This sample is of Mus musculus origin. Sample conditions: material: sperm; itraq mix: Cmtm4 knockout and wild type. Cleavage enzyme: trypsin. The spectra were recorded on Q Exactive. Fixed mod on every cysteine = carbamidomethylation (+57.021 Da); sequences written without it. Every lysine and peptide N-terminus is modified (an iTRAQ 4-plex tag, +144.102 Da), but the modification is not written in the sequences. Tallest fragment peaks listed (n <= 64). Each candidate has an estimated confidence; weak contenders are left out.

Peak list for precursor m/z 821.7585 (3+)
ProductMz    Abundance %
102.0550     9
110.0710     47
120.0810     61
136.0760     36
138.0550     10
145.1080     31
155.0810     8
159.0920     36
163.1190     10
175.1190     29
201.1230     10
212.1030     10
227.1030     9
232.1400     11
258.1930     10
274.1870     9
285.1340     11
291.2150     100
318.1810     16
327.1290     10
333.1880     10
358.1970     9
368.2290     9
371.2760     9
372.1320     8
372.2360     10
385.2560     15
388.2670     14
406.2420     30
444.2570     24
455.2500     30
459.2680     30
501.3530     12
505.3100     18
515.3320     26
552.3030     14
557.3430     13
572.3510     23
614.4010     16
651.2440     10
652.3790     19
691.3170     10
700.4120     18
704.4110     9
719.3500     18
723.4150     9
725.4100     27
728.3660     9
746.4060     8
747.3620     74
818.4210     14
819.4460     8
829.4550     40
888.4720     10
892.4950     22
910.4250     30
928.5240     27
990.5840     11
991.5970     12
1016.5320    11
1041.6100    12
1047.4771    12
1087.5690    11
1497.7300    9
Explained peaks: y1+ 175.1190, y3+ 333.1880, y7+ 747.3620, y8+ 910.4250, y9+ 1047.4771, b1+ 232.1400, b3+ 459.2680, b4+ 572.3510, b5+ 700.4120, b6+ 829.4550, b7+ 928.5240, b8+ 1041.6100, immonium E 102.0550, immonium H 110.0710, immonium F 120.0810, immonium Y 136.0760, cleaved tag 145.1080
Putative peptide: SLNLQEVLIDFHYPSTETGR
Confidence: 0.99
Alternative assignments: -
Modifications: only the fixed ones
Formula: C107[13C]3H171N28[15N]O35
Mass error: -1.1 ppm
Share of listed intensity explained: 41%